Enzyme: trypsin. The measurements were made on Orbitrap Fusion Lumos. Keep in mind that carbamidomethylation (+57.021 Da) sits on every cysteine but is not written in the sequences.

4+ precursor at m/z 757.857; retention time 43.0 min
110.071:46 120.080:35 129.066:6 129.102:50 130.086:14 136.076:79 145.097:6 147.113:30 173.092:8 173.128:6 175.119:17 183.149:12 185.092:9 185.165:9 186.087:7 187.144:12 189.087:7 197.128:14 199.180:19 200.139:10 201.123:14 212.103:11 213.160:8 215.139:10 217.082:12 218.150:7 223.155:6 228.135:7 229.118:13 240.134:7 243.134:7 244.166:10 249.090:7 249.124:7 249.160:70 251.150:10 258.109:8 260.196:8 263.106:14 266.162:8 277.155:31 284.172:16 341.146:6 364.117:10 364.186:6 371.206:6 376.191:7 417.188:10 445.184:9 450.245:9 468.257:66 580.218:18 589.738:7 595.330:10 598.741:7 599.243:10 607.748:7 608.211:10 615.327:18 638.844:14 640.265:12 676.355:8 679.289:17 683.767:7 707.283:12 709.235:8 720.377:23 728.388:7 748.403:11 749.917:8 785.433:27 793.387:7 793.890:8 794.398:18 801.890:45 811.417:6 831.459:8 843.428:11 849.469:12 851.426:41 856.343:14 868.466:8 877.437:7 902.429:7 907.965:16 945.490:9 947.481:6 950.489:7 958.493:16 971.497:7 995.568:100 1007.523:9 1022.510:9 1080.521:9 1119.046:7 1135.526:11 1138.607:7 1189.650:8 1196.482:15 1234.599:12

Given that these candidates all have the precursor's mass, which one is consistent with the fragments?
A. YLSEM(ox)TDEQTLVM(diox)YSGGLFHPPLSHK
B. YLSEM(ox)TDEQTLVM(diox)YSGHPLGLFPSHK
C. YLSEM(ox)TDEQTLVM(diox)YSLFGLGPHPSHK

Answer: B, YLSEM(ox)TDEQTLVM(diox)YSGHPLGLFPSHK.

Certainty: 90%
Labelled peaks: 110.07 -> H immonium, 120.08 -> F immonium, 129.10 -> y1-H2O, 130.09 -> y1-NH3, 136.08 -> Y immonium, 147.11 -> y1, 173.13 -> internal LS-CO, 185.09 -> internal PS, 185.17 -> internal LV-CO, 187.14 -> internal TL-CO, 189.09 -> internal SE-CO, 197.13 -> internal TL-H2O, 201.12 -> internal LS, 213.16 -> internal LV, 215.14 -> internal TL, 217.08 -> internal SE, 249.09 -> internal M(ox)T, 249.16 -> a2, 258.11 -> internal EQ, 263.11 -> internal VM(diox), 266.16 -> y2-H2O, 277.16 -> b2, 284.17 -> y2, 364.12 -> internal SEM(ox), 364.19 -> b3, 371.21 -> y3, 376.19 -> internal LVM(diox), 445.18 -> internal YSGH, 450.25 -> y4-H2O, 468.26 -> y4, 595.33 -> y11++, 615.33 -> y5, 638.84 -> y12++, 640.27 -> b5, 720.38 -> y13++, 785.43 -> y7, 801.89 -> y14++, 851.43 -> y15++, 856.34 -> b7, 907.97 -> y16++, 958.49 -> y17++, 995.57 -> y9, 1022.51 -> y18++, 1189.65 -> y11, 1196.48 -> b10-H2O